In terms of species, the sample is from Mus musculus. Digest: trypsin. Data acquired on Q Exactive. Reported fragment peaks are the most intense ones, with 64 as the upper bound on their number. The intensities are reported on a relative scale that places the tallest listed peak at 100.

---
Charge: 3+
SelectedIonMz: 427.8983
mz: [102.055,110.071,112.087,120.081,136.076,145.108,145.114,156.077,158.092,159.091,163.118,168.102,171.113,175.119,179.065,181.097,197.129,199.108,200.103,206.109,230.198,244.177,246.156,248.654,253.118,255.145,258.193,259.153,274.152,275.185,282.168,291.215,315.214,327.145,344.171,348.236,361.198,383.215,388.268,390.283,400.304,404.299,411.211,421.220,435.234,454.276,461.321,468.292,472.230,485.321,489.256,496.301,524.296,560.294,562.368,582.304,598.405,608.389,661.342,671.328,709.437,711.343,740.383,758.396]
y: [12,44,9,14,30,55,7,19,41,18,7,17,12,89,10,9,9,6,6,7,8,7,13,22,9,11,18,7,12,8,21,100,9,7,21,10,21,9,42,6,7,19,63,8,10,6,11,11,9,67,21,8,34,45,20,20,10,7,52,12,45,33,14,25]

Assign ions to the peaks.
175.12 (y1 +R); 361.20 (y2 +W); 489.26 (y3 +Q); 560.29 (y4 +A); 661.34 (y5 +T); 758.40 (y6 +P); 282.17 (b1 +(+144.10)-H); 411.21 (b2 +E); 206.11 (b2^2); 524.30 (b3 +I); 158.09 (y1-NH3); 344.17 (y2-NH3); 472.23 (y3-NH3); 740.38 (y6-H2O); 383.22 (a2); 496.30 (a3); 171.11 (PT-CO internal); 181.10 (PT-H2O internal); 199.11 (PT internal); 200.10 (AQ internal); 102.06 (immonium E); 110.07 (immonium H); 112.09 (immonium R-NH3); 159.09 (immonium W); 145.11 (intact tag)

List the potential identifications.
- (+144.10)-HEIPTAQWR (99%)

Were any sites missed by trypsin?
The peptide contains none.

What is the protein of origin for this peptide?
Trifunctional purine biosynthetic protein adenosine-3 (Gart, Q64737), residues 117 to 125.

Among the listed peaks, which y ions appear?
y1, y2, y3, y4, y5 and y6.